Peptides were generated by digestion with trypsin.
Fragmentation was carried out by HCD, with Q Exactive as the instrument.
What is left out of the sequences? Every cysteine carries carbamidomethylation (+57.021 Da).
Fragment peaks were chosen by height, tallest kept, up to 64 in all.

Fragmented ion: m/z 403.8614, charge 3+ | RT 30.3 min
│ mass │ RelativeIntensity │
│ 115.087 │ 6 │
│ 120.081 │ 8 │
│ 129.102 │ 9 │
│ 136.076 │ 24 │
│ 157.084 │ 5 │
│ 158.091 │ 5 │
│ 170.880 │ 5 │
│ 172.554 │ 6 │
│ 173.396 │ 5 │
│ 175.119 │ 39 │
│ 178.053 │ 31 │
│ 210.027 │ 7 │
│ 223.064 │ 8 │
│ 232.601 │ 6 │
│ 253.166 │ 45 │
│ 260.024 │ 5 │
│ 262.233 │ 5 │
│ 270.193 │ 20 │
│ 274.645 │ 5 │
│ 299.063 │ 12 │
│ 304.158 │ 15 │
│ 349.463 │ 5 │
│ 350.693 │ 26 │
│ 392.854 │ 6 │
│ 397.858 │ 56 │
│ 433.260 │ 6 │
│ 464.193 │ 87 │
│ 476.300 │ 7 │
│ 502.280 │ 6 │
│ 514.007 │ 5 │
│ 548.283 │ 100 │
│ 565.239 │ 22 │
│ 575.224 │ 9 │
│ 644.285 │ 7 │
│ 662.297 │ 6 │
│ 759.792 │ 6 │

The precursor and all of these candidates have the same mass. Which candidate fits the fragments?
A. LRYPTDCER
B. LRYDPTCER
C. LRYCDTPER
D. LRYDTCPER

Answer B: LRYDPTCER. How many b and y ions match? 6 for A, 10 for B, 4 for C and 7 for D.

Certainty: confident
Matched peaks: 136.076 is Imm-Y; 158.091 is y1-NH3+; 175.119 is y1+; 232.601 is y3++; 253.166 is b2-NH3+; 270.193 is b2+; 274.645 is b4++; 304.158 is y2+; 397.858 is precursor-H2O+++; 433.260 is b3+; 464.193 is y3+; 548.283 is b4+; 565.239 is y4+; 644.285 is y5-H2O+; 662.297 is y5+